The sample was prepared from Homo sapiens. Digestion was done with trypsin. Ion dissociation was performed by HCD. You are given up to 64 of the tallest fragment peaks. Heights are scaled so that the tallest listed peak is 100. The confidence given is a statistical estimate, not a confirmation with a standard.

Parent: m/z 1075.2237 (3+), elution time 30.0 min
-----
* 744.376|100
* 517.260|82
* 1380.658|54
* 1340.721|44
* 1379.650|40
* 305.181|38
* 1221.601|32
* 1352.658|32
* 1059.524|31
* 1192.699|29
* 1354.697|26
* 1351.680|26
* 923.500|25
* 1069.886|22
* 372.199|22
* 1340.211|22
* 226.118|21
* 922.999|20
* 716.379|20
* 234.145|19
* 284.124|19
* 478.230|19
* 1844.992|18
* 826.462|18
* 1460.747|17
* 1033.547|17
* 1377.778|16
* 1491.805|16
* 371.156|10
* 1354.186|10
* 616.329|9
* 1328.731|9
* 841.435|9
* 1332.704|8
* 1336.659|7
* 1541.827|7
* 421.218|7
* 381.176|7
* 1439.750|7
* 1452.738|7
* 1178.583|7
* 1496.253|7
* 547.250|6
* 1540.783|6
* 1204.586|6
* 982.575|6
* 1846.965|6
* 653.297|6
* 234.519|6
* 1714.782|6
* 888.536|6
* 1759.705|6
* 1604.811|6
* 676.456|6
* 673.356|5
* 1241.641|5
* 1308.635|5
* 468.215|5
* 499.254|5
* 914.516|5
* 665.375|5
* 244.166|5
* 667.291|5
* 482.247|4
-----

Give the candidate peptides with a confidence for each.
[Carbamyl]-TARPFGAPPPADSAPQQNGQPLRPLVPDASK
Certainty: very strong, 99%
Close rivals: none found

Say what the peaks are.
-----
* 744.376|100 b7
* 517.260|82 y5
* 1380.658|54 b14 isotope
* 1340.721|44 ?
* 1379.650|40 b14
* 305.181|38 y3
* 1221.601|32 b12
* 1352.658|32 ?
* 1059.524|31 ?
* 1192.699|29 y11
* 1354.697|26 b26²⁺ isotope
* 1351.680|26 a14
* 923.500|25 y17²⁺ isotope
* 1069.886|22 ?
* 372.199|22 b3
* 1340.211|22 ?
* 226.118|21 PQ internal
* 922.999|20 y17²⁺
* 716.379|20 a7
* 234.145|19 y2
* 284.124|19 PAD internal
* 478.230|19 PPPAD internal
* 1844.992|18 y17
* 826.462|18 y8
* 1460.747|17 ?
* 1033.547|17 ?
* 1377.778|16 y13
* 1491.805|16 y14
* 371.156|10 PADS internal
* 1354.186|10 b26²⁺
* 616.329|9 b5
* 1328.731|9 ?
* 841.435|9 b8
* 1332.704|8 ?
* 1336.659|7 ?
* 1541.827|7 ?
* 421.218|7 b8²⁺
* 381.176|7 PPAD internal
* 1439.750|7 ?
* 1452.738|7 ?
* 1178.583|7 ?
* 1496.253|7 y29-NH3²⁺
* 547.250|6 ?
* 1540.783|6 ?
* 1204.586|6 b12-NH3
* 982.575|6 y9
* 1846.965|6 ?
* 653.297|6 PQQNGQ internal
* 234.519|6 ?
* 1714.782|6 ?
* 888.536|6 ?
* 1759.705|6 ?
* 1604.811|6 ?
* 676.456|6 ?
* 673.356|5 ?
* 1241.641|5 ?
* 1308.635|5 b13
* 468.215|5 PQQN internal
* 499.254|5 y5-H2O
* 914.516|5 ?
* 665.375|5 ?
* 244.166|5 ?
* 667.291|5 ?
* 482.247|4 ?
-----

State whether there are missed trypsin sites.
No site was missed.

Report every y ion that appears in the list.
y2, y3, y5, y8, y9, y11, y13, y14 and y17.